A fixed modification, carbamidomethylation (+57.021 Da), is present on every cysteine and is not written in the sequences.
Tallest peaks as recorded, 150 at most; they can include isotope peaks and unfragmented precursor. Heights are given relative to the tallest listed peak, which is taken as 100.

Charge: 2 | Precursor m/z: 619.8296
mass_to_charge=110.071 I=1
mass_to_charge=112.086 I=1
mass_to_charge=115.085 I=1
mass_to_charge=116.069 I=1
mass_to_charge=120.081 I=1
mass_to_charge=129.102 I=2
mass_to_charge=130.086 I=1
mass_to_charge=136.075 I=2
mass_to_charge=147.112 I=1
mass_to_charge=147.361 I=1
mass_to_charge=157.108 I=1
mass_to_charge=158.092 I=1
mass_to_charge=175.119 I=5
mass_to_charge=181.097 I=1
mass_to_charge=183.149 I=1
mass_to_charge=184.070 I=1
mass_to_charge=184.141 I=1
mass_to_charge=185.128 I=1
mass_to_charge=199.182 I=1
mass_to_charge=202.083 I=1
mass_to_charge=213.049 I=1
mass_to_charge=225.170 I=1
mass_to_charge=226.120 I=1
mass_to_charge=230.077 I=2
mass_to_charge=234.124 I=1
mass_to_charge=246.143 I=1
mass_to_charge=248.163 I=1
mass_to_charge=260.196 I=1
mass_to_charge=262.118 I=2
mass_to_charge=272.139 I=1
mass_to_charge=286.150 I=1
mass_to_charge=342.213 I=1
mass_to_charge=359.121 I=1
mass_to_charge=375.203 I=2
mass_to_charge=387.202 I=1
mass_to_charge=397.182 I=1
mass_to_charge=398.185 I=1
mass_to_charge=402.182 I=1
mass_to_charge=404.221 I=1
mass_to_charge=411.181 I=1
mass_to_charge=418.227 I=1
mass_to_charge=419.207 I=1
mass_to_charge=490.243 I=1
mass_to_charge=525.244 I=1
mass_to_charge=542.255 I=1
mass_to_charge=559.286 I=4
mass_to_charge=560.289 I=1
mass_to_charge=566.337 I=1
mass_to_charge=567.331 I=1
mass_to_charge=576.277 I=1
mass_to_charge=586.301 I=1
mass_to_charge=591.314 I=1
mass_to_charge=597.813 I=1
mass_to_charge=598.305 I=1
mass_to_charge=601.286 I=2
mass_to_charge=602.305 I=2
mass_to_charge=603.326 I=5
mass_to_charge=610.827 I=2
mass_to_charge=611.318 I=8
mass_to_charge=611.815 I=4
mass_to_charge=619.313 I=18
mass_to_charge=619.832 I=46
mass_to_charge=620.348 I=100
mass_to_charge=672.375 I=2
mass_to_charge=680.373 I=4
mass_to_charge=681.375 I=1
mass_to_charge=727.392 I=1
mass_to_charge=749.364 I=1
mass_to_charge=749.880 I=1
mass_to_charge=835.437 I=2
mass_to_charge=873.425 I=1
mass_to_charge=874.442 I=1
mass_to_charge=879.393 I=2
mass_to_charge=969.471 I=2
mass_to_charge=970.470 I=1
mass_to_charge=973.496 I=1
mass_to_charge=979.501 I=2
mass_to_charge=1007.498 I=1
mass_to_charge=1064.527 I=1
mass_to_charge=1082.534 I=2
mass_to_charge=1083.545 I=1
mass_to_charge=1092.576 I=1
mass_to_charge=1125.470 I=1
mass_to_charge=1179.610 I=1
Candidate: RISSDLYTAGR (confidence 99%)
Share of listed intensity explained: 35%
Cleavages seen: 7 of 10
Stretches of unproven order: S3-D5, T8-A9
Interpreted peaks:
immonium R-NH3	112.09
immonium Y	136.08
y1-H2O	157.11
y1-NH3	158.09
y1	175.12
y3-NH3	286.15
y4-NH3	387.20
y4	404.22
b7(2+)	418.23
b5-NH3	542.26
b5	559.29
b5+i	560.29
prec-H2O(2+)	610.83
prec-NH3(2+)	611.32
prec-NH3(2+)+i	611.82
prec(2+)	619.83
b6	672.38
y6	680.37
y6+i	681.38
b7	835.44
y9	969.47
y9+i	970.47
b9	1007.50
b10	1064.53
y10	1082.53
y10+i	1083.55

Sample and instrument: Trophosome proteins extracted, separated by SDS-PAGE, in-gel trypsin digested; LC-MS/MS on LTQ Orbitrap; Mascot search against host and symbiont databases, emPAI quantitation. The protease here was trypsin. Measurements were performed with LTQ Orbitrap as the instrument.